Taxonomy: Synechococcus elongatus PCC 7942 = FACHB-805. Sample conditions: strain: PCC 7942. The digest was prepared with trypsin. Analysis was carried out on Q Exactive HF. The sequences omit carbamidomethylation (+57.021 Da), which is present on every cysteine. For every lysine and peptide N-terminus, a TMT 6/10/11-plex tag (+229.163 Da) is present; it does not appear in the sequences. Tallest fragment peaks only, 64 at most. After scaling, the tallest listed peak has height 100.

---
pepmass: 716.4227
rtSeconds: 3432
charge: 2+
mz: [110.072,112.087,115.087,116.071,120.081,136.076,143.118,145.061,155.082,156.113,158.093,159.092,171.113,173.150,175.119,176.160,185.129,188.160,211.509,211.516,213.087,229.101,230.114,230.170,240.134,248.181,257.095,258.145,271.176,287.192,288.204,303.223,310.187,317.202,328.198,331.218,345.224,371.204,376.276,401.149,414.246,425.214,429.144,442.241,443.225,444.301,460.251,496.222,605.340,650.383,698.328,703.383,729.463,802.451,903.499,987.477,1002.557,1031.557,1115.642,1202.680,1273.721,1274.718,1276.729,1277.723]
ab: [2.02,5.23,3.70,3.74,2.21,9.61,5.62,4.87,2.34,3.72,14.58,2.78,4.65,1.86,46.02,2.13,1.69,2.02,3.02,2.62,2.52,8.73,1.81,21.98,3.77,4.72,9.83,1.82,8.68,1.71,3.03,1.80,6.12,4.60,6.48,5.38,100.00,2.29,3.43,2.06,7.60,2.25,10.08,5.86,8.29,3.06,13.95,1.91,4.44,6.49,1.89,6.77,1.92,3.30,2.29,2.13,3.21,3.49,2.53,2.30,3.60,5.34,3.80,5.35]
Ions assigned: 175.119 = y1 +R, 288.204 = y2 +I, 729.463 = y6, 1002.557 = y9 +GSE, 1115.642 = y10 +L, 317.202 = b1 +S, 703.383 = b5, 802.451 = b6 +V, 903.499 = b7 +T, 1031.557 = b8 +Q, 158.093 = y1-NH3, 271.176 = y2-NH3, 240.134 = int(LGS-H2O), 258.145 = int(LGS), 112.087 = imm. R-NH3, 230.170 = cleaved tag
Possible sequences:
1. SLGSEVTQIIR	99%
Mods: only the fixed ones
Calculated mass: 1430.8296 Da
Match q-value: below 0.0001
Neutral mass: 1430.831 Da